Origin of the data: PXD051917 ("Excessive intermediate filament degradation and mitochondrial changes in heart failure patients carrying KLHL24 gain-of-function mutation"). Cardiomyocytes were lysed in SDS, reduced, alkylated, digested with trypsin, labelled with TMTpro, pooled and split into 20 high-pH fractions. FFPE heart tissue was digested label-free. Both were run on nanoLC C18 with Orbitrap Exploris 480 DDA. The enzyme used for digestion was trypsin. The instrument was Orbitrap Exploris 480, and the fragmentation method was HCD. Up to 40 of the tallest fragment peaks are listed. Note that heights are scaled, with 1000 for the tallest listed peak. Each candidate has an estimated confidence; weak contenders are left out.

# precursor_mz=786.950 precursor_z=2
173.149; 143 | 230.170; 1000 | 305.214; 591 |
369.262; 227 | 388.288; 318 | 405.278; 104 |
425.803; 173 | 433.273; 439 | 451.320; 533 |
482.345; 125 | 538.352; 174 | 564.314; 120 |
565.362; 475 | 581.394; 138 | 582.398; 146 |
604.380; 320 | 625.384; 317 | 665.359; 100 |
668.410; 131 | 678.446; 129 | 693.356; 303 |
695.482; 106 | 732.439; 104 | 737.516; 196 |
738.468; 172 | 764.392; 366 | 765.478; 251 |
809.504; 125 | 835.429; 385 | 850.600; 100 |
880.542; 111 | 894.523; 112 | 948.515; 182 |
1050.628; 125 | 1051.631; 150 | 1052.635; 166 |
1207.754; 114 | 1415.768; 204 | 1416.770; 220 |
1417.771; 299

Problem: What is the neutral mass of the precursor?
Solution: The calculation (m/z − 1.00728) × 2 returns 1571.885 Da.

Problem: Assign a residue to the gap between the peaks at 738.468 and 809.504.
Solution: The gap comes to 71.036. The residue that fits is alanine (A), residue mass 71.037.

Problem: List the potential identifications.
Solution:
1. [+304.2071]-QMEAALSSK[+304.2071] [confident, 99%]

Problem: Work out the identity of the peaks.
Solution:
305.214  whole tag
405.278  a1
433.273  b1
451.320  y1
538.352  y2
564.314  b2
625.384  y3
665.359  a3
693.356  b3
738.468  y4
764.392  b4
809.504  y5
835.429  b5
880.542  y6
948.515  b6
Likely co-fragmented peptide: [+304.2071]-K[+304.2071]IIEDQQESLNK[+304.2071] (3+, m/z 786.47): y2 565.362, y3 678.446, y4 765.478, b2 850.600, y5 894.523, b5 1207.754